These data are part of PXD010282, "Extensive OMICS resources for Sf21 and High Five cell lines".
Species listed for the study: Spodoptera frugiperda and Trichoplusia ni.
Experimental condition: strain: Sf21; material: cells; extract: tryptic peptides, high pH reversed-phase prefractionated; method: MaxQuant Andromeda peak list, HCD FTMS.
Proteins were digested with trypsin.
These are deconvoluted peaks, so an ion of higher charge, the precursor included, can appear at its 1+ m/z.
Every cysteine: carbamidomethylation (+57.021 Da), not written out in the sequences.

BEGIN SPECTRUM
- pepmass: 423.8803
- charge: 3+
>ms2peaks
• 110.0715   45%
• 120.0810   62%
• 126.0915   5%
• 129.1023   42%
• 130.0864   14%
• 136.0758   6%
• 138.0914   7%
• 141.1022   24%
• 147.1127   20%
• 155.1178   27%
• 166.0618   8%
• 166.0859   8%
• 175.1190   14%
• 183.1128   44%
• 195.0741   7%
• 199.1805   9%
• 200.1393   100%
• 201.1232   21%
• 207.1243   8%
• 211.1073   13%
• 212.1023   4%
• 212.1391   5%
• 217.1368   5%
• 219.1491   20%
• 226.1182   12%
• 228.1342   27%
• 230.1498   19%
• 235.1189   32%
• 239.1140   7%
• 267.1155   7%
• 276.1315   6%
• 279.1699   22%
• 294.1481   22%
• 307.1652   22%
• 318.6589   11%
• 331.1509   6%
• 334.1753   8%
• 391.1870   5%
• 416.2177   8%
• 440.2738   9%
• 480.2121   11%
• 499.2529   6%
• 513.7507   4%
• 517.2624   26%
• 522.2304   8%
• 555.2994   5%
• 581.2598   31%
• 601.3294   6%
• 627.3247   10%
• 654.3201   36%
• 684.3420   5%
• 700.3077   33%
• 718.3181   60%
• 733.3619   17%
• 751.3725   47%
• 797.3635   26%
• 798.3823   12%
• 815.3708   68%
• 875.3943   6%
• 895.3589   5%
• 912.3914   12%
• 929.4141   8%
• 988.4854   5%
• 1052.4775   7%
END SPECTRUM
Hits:
1) NLINPHTGEM(+15.99)K (0.99)
Calculated mass: 1268.6183 Da
Precursor error: +0.6 ppm
Intensity explained: 60%
Cleavages seen: 8 of 10
Order not shown by the fragments: N1-L2, G8-E9
Assigned peaks: 200.1393 a2 | 815.3708 y7 | 718.3181 y6 | 751.3725 y7-CH4SO | 110.0715 immonium H | 129.1023 y1-H2O | 654.3201 y6-CH4SO | 700.3077 y6-H2O | 235.1189 internal PH | 581.2598 y5 | 228.1342 b2 | 797.3635 y7-H2O | 517.2624 y5-CH4SO | 294.1481 y2 | 147.1127 y1 | 230.1498 y2-CH4SO | 130.0864 y1-NH3 | 211.1073 b2-NH3 | 912.3914 y8-NH3 | 480.2121 y4 | 522.2304 internal PHTGE | 929.4141 y8 | 207.1243 internal PH-CO | 239.1140 internal HT | 212.1023 internal NP